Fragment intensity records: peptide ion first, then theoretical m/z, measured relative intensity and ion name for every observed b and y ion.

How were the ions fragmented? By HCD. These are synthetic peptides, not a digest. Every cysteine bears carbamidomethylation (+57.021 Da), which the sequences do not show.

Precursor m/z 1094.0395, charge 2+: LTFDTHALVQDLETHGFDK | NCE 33
147.113 ; intensité 100 [y1]
215.139 ; intensité 62 [b2]
262.140 ; intensité 36 [y2]
409.208 ; intensité 39 [y3]
466.230 ; intensité 94 [y4]
603.289 ; intensité 87 [y5]
704.336 ; intensité 59 [y6]
715.341 ; intensité 64 [b6]
786.378 ; intensité 99 [b7]
899.462 ; intensité 75 [b8]
946.463 ; intensité 74 [y8]
998.531 ; intensité 30 [b9]
1061.490 ; intensité 49 [y9]
1189.548 ; intensité 35 [y10]
1241.616 ; intensité 31 [b11]
1288.617 ; intensité 60 [y11]
1401.701 ; intensité 81 [y12]
1472.738 ; intensité 44 [y13]

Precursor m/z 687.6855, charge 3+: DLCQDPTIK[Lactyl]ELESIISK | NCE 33
147.113 ; intensité 31 [y1]
229.118 ; intensité 43 [b2]
234.145 ; intensité 96 [y2]
347.229 ; intensité 72 [y3]
460.313 ; intensité 20 [y4]
547.345 ; intensité 55 [y5]
559.819 ; intensité 16 [y9²⁺]
616.361 ; intensité 9 [y10²⁺]
676.388 ; intensité 65 [y6]
715.411 ; intensité 12 [y12²⁺]
789.472 ; intensité 100 [y7]
918.514 ; intensité 97 [y8]
1118.630 ; intensité 78 [y9]
1231.714 ; intensité 15 [y10]
1429.815 ; intensité 9 [y12]

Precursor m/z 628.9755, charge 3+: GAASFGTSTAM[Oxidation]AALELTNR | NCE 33
129.066 ; intensité 19 [b2]
175.119 ; intensité 100 [y1]
200.103 ; intensité 9 [b3]
287.135 ; intensité 5 [b4]
390.210 ; intensité 15 [y3]
434.203 ; intensité 6 [b5]
503.294 ; intensité 22 [y4]
632.336 ; intensité 29 [y5]
745.420 ; intensité 39 [y6]
816.457 ; intensité 15 [y7]
887.495 ; intensité 14 [y8]
1034.530 ; intensité 8 [y9]

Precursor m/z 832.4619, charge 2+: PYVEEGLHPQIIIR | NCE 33
175.119 ; intensité 22 [y1]
261.123 ; intensité 51 [b2]
288.203 ; intensité 4 [y2]
360.192 ; intensité 17 [b3]
401.287 ; intensité 8 [y3]
438.774 ; intensité 6 [y7²⁺]
489.234 ; intensité 11 [b4]
514.371 ; intensité 3 [y4]
523.827 ; intensité 4 [y9²⁺]
588.348 ; intensité 6 [y10²⁺]
618.277 ; intensité 6 [b5]
642.430 ; intensité 2 [y5]
652.870 ; intensité 8 [y11²⁺]
675.298 ; intensité 7 [b6]
702.404 ; intensité 21 [y12²⁺]
739.482 ; intensité 100 [y6]
783.936 ; intensité 8 [y13²⁺]
788.383 ; intensité 8 [b7]
876.541 ; intensité 51 [y7]
925.441 ; intensité 17 [b8]
989.625 ; intensité 9 [y8]
1046.647 ; intensité 44 [y9]
1150.553 ; intensité 2 [b10]
1175.690 ; intensité 29 [y10]
1263.637 ; intensité 3 [b11]
1304.732 ; intensité 39 [y11]
1376.721 ; intensité 3 [b12]
1403.801 ; intensité 22 [y12]
1489.805 ; intensité 2 [b13]
1566.864 ; intensité 5 [y13]

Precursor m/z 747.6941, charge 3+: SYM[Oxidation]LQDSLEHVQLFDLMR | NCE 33
175.119 ; intensité 54 [y1]
251.103 ; intensité 21 [b2]
306.159 ; intensité 9 [y2]
398.138 ; intensité 25 [b3]
419.243 ; intensité 37 [y3]
534.270 ; intensité 17 [y4]
579.808 ; intensité 16 [y9²⁺]
681.339 ; intensité 28 [y5]
700.871 ; intensité 7 [y11²⁺]
744.387 ; intensité 20 [y12²⁺]
794.423 ; intensité 32 [y6]
801.901 ; intensité 35 [y13²⁺]
865.930 ; intensité 17 [y14²⁺]
922.472 ; intensité 100 [y15²⁺]
922.482 ; intensité 100 [y7]
1021.550 ; intensité 57 [y8]
1158.609 ; intensité 35 [y9]
1287.651 ; intensité 26 [y10]
1602.794 ; intensité 8 [y13]

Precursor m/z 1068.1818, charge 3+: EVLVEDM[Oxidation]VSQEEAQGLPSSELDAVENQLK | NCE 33
147.113 ; intensité 16 [y1]
229.118 ; intensité 30 [b2]
260.197 ; intensité 8 [y2]
342.202 ; intensité 22 [b3]
502.298 ; intensité 16 [y4]
631.341 ; intensité 21 [y5]
715.362 ; intensité 18 [y13²⁺]
730.409 ; intensité 11 [y6]
801.446 ; intensité 19 [y7]
832.376 ; intensité 13 [b7]
916.473 ; intensité 19 [y8]
931.444 ; intensité 14 [b8]
1029.557 ; intensité 10 [y9]
1158.600 ; intensité 15 [y10]
1245.632 ; intensité 19 [y11]
1332.664 ; intensité 9 [y12]
1429.717 ; intensité 100 [y13]

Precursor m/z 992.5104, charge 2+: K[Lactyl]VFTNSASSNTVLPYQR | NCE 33
175.119 ; intensité 21 [y1]
300.192 ; intensité 34 [b2]
563.294 ; intensité 100 [y4]
676.378 ; intensité 24 [y5]
775.446 ; intensité 5 [y6]
876.494 ; intensité 8 [y7]
990.537 ; intensité 9 [y8]
1077.569 ; intensité 12 [y9]
1164.601 ; intensité 26 [y10]
1235.638 ; intensité 24 [y11]
1322.670 ; intensité 25 [y12]
1436.713 ; intensité 14 [y13]
1537.760 ; intensité 20 [y14]
1684.829 ; intensité 25 [y15]

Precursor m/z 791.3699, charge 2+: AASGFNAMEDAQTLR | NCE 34
143.081 ; intensité 16 [b2]
175.119 ; intensité 45 [y1]
230.114 ; intensité 5 [b3]
287.135 ; intensité 7 [b4]
288.203 ; intensité 8 [y2]
389.251 ; intensité 9 [y3]
434.203 ; intensité 5 [b5]
517.309 ; intensité 9 [y4]
548.246 ; intensité 4 [b6]
588.346 ; intensité 45 [y5]
619.283 ; intensité 5 [b7]
703.373 ; intensité 35 [y6]
832.416 ; intensité 62 [y7]
963.456 ; intensité 100 [y8]
1034.494 ; intensité 69 [y9]
1148.536 ; intensité 75 [y10]
1295.605 ; intensité 21 [y11]
1352.626 ; intensité 12 [y12]
1439.658 ; intensité 9 [y13]

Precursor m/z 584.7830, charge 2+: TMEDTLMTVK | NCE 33
147.113 ; intensité 59 [y1]
233.095 ; intensité 40 [b2]
246.181 ; intensité 17 [y2]
347.229 ; intensité 36 [y3]
362.138 ; intensité 8 [b3]
478.269 ; intensité 23 [y4]
591.353 ; intensité 12 [y5]
692.401 ; intensité 16 [y6]
807.428 ; intensité 43 [y7]
936.471 ; intensité 100 [y8]